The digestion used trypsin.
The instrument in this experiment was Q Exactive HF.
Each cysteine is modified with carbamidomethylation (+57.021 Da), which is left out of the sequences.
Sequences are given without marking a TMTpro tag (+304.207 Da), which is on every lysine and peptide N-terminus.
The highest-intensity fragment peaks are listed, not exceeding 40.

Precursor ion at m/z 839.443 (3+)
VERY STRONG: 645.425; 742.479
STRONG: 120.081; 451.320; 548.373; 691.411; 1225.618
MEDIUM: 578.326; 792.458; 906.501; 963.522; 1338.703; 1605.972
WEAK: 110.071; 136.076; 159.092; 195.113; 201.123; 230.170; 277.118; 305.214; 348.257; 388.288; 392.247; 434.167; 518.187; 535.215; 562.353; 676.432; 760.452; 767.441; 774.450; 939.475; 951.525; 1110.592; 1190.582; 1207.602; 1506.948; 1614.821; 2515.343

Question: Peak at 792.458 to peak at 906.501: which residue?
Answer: The spacing comes out at 114.043. That corresponds to asparagine (N), residue mass 114.043.

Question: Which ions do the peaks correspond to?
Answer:
451.320 y1+
548.373 y2+
645.425 y3+
742.479 y4+
392.247 b1+
578.326 b2+
691.411 b3+
792.458 b4+
906.501 b5+
963.522 b6+
1110.592 b7+
1225.618 b8+
1338.703 b9+
1614.821 b11+
774.450 b4-H2O+
1207.602 b8-H2O+
195.113 internal PP
277.118 internal FE
434.167 internal NGFD
120.081 imm(F)
159.092 imm(W)
305.214 tag ion

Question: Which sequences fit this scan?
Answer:
#1 SWLTNGFDIFECPPPK, near certain, 99%

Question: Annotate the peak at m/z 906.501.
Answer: m/z 906.501, ion b5+, the first 5 residues (SWLTN), charge 1+.

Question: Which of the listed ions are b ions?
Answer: b1, b2, b3, b4, b5, b6, b7, b8, b9 and b11.

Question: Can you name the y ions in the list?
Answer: y1, y2, y3 and y4.